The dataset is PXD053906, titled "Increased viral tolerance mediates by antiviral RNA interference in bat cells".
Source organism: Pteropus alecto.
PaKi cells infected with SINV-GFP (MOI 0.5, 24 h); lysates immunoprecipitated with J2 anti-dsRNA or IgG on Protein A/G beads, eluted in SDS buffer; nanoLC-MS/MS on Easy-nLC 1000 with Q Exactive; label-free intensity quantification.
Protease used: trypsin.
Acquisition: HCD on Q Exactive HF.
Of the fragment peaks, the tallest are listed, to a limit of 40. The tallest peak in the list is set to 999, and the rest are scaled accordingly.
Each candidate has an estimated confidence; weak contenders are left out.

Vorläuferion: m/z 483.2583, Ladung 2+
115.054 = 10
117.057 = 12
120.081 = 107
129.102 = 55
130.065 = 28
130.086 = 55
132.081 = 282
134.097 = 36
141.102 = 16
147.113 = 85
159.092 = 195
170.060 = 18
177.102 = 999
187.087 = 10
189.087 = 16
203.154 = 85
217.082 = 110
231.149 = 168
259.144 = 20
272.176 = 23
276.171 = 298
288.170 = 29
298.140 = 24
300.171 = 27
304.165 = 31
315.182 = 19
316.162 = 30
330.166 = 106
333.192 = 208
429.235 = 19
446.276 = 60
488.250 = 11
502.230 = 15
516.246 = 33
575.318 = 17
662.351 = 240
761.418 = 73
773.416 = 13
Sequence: [Carbamidomethyl]-FVSELWK, probability 90%
Mods: carbamidomethylation on the N-terminus
Error: +0.2 ppm
Species: Pteropus alecto
Residues whose order the peaks leave open: none
Peak labels: 120.081 = imm(F), 129.102 = y1-18, 130.086 = y1-17, 147.113 = y1, 159.092 = imm(W), 177.102 = a1, 189.087 = SE-28 internal, 217.082 = SE internal, 272.176 = LW-28 internal, 276.171 = a2, 300.171 = LW internal, 304.165 = b2, 315.182 = y2-18, 316.162 = y2-17, 330.166 = SEL internal, 333.192 = y2, 429.235 = VSEL internal, 446.276 = y3, 502.230 = b4-18, 516.246 = SELW internal, 575.318 = y4, 662.351 = y5, 761.418 = y6